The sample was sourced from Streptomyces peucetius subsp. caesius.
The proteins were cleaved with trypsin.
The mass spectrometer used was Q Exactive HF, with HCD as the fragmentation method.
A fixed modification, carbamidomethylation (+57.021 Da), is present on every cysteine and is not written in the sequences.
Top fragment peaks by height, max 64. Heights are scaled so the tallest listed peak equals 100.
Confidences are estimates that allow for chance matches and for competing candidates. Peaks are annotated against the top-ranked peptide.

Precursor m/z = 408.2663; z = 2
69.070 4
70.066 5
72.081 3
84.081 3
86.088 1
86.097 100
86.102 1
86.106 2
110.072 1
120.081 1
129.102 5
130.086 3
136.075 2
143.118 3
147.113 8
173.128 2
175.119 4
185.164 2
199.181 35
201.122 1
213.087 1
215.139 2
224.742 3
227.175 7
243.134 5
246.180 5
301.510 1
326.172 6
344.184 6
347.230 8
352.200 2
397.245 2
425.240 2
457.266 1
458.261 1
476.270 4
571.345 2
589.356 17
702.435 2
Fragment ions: 72.081 (immonium V) | 84.081 (immonium K-NH3) | 86.097 (immonium L/I) | 129.102 (y1-H2O) | 130.086 (y1-NH3) | 147.113 (y1) | 173.128 (internal-TV-CO) | 199.181 (a2) | 201.122 (internal-TV) | 215.139 (internal-LE-CO) | 227.175 (b2) | 243.134 (internal-LE) | 246.180 (y2) | 326.172 (internal-LET-H2O) | 344.184 (internal-LET) | 347.230 (y3) | 457.266 (internal-ILET) | 458.261 (y4-H2O) | 476.270 (y4) | 571.345 (y5-H2O) | 589.356 (y5) | 702.435 (y6)
Proposed sequence: IILETVK
Confidence: 0.99
PTMs: none
Formula: C38H70N8O11
Theoretical neutral mass: 814.5164 Da
Intensity explained: 85%
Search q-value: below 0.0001
Precursor neutral mass: 814.518 Da